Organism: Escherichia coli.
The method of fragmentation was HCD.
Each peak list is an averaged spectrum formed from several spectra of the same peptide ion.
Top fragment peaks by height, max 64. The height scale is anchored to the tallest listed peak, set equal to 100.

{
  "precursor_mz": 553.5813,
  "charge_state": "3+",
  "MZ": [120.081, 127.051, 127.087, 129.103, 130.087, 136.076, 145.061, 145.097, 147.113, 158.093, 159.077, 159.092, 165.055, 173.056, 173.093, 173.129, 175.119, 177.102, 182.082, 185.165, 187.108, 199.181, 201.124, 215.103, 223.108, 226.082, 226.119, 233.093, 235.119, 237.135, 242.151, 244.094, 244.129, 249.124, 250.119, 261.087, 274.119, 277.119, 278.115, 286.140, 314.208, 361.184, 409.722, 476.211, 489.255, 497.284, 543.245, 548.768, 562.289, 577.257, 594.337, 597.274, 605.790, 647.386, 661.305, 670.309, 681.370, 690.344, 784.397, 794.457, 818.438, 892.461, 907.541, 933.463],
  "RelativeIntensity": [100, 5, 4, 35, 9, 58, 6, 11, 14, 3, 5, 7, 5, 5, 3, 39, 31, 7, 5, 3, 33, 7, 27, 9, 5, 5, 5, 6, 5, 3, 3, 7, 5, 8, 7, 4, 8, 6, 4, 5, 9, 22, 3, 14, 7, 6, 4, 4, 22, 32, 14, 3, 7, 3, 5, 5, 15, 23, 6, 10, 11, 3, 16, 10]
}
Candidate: DGFENYDKLTDADR (very strong, 99%)
Mods: none; Calculated mass: 1657.7220 Da; Matched intensity: 50%; Cleavages seen: 11 of 13; Residues the ladder does not order: D1-G2, A12-D13
Fragment matches:
ion	m/z
imm. F	120.081
imm. Y	136.076
a(2)	145.061
y(1)-NH3	158.093
b(2)	173.056
y(1)	175.119
internal-EN-H2O	226.082
internal-EN	244.094
internal-DK	244.129
internal-FE-CO	249.124
internal-NY-CO	250.119
internal-FE	277.119
internal-NY	278.115
y(3)	361.184
y(7)++	409.722
y(4)	476.211
y(9)++	548.768
y(5)	577.257
y(10)-NH3++	597.274
y(10)++	605.790
y(11)-H2O++	661.305
y(11)++	670.309
y(6)	690.344
y(7)	818.438
y(8)	933.463